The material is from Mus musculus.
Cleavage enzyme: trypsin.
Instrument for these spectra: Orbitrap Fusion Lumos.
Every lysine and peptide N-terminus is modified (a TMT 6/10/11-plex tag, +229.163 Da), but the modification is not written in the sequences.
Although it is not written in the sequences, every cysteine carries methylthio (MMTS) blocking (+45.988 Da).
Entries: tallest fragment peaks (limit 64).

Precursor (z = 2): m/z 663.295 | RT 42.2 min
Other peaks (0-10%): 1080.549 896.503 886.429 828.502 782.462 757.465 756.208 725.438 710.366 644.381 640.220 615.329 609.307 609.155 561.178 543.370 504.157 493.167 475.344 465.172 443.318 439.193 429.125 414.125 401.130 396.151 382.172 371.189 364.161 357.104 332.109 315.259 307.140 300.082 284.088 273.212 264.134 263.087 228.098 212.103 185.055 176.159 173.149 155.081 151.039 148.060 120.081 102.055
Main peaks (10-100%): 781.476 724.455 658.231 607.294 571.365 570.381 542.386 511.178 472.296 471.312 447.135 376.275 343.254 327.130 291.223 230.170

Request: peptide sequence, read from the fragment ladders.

Charge 2+ and m/z 663.295 put the neutral mass of the precursor at 1324.575 Da.

y series, C-terminal end first, starting from the mass of water plus a proton (19.018):
y1 148.060: +129.042 = E
y2 263.087: +115.027 = D
y? 756.208: +493.121 = a gap, not read here
The last y ion falls 569.37 short of MH+, which corresponds to a gap, not read here

b series (read from the N-terminus; start 1.007, a proton):
b1 343.254: +342.247 = L/I with the terminal +229.16
b2 471.312: +128.058 = Q
b3 570.381: +99.069 = V
b5 724.455: +154.074 = tentatively G + P, order unknown
b6 781.476: +57.021 = G
b7 896.503: +115.027 = D
Last b ion to MH+ minus water: 411.07 = a gap, not read here

The complement of y 263.087 lies 167.00 from b 896.503: S(+79.97)

Result: LQV[gap 154.074]GDS(+79.97)DE, incomplete where a mass is shown. L = Leu or Ile.

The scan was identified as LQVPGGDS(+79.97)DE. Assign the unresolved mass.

- PG: calculated 154.074, observed 154.074
Whole peptide: calculated 1324.575 Da, measured 1324.575.

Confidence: 99%
Ion assignments:
ion	m/z
y1	148.060
y2	263.087
y7	756.208
b1	343.254
b2	471.312
b3	570.381
b5	724.455
b6	781.476
b7	896.503
y3-H3PO4	332.109
y4-H3PO4	447.135
y5-H3PO4	504.157
y6-H3PO4	561.178
y7-H3PO4	658.231
b9-H3PO4	1080.549
a1	315.259
a2	443.318
a3	542.386
int PG	155.081
int PGG	212.103
int PGGD	327.130
int PGGDS(+79.97)D	609.155
Imm-E	102.055
cleaved tag	230.170